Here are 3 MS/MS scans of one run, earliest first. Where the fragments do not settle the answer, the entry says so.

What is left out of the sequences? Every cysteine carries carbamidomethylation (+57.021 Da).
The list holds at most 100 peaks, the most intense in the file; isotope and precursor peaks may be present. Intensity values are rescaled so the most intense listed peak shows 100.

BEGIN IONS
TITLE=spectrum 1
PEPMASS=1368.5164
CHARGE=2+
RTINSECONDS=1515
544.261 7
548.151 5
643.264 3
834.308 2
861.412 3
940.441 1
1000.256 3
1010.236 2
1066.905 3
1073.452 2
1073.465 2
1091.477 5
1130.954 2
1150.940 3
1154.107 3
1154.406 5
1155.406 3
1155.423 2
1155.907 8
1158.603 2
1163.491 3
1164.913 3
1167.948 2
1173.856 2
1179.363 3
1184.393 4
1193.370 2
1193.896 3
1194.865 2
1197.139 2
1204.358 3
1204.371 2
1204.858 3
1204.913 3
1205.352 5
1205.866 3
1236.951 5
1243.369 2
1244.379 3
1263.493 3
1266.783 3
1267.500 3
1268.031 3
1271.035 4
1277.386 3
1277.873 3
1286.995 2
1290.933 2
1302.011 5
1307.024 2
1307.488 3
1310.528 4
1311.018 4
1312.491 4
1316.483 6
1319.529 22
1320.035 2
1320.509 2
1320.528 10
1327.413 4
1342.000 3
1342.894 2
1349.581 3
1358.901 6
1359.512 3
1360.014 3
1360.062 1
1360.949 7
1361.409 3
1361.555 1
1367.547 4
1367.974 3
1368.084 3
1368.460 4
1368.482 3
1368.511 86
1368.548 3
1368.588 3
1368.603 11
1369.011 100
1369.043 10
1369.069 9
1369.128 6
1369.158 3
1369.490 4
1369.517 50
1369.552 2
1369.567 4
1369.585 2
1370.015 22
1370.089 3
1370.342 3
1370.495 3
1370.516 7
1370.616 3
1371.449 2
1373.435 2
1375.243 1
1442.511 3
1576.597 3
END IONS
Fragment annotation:
- 544.26: b5
- 1000.26: y9
- 1073.47: b10-H2O
- 1091.48: b10
- 1236.95: b22++
- 1243.37: y11
- 1244.38: y11 isotope
- 1302.01: y24-H2O++
- 1307.49: b24-NH3++
- 1319.53: prec-H3PO4++
- 1320.04: prec-H3PO4++ isotope
- 1359.51: prec-H2O++
- 1360.01: prec-H2O++ isotope
- 1368.51: prec++
Assignment: DLSEVSETTESTDVKDS[Phospho]SEAS[Phospho]DSAS (confidence 10%) / DLSEVSETTESTDVKDS[Phospho]SEASDS[Phospho]AS (confidence 10%) / DLSEVSETTESTDVKDSS[Phospho]EAS[Phospho]DSAS (confidence 10%) / DLSEVSETTESTDVKDSS[Phospho]EASDS[Phospho]AS (confidence 10%)
Too few site-determining ions to place the modification firmly.

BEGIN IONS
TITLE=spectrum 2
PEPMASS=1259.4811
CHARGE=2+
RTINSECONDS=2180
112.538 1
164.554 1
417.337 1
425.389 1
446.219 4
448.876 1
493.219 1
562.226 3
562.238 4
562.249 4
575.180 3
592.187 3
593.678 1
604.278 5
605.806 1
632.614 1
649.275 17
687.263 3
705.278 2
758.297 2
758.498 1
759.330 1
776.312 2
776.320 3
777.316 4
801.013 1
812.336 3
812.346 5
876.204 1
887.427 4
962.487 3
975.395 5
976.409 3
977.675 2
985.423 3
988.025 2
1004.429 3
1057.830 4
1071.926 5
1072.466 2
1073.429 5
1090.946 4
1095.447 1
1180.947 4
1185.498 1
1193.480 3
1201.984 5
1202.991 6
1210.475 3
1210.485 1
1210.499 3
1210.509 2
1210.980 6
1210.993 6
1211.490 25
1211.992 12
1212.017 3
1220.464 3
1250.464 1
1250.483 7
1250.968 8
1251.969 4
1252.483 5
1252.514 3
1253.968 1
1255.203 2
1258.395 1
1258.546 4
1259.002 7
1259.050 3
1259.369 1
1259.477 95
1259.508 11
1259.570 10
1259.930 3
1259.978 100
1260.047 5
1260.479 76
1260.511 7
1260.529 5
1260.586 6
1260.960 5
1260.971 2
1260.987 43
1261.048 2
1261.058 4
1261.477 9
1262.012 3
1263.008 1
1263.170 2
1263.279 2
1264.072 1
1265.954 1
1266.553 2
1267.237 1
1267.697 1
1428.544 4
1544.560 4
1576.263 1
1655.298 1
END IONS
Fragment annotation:
- 562.25: y4
- 592.19: b5
- 649.28: y5
- 687.26: b6-H2O
- 705.28: b6
- 758.30: b7-H2O
- 776.31: b7
- 812.35: y6
- 975.40: y7
- 985.42: b9-H2O
- 1071.93: y17++
- 1072.47: b10-H3PO4
- 1210.49: prec-H3PO4++
- 1250.46: prec-H2O++
- 1250.97: prec-NH3++
- 1259.48: prec++
Assignment: EMDESLANLS[Phospho]EDEYYSEEER (confidence 90%)
Calculated monoisotopic mass: 2516.9414 Da

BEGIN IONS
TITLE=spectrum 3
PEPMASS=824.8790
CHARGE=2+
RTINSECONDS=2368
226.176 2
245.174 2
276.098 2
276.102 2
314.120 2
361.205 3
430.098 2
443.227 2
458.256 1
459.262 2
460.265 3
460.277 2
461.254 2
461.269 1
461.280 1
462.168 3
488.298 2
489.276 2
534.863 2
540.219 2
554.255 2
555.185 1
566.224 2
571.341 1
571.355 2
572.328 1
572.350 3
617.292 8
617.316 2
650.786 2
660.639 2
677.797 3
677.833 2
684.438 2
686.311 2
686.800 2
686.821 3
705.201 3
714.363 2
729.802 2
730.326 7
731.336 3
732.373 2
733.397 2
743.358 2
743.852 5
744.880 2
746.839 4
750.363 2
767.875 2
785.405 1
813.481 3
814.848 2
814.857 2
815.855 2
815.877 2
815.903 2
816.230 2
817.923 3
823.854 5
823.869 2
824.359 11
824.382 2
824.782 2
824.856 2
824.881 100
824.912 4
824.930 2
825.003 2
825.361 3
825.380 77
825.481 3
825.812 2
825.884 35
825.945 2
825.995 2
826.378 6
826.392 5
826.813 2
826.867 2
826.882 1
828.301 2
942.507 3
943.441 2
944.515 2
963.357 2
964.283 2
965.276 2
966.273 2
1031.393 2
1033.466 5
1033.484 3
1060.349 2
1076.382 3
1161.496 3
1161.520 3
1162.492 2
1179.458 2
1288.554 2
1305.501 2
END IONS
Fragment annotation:
- 361.21: y3
- 460.28: y4
- 617.29: b5
- 686.31: y11-NH3++
- 743.36: y12++
- 815.88: prec-H2O++
- 824.88: prec++
- 1161.50: y9
- 1162.49: y9 isotope
- 1288.55: b10
Assignment: YPNIELS[Phospho]YEVVDK (confidence 75%) / YPNIELSY[Phospho]EVVDK (confidence 15%)
Too few site-determining ions to place the modification firmly.

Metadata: Organism of origin: Homo sapiens. Protease for the digest: trypsin.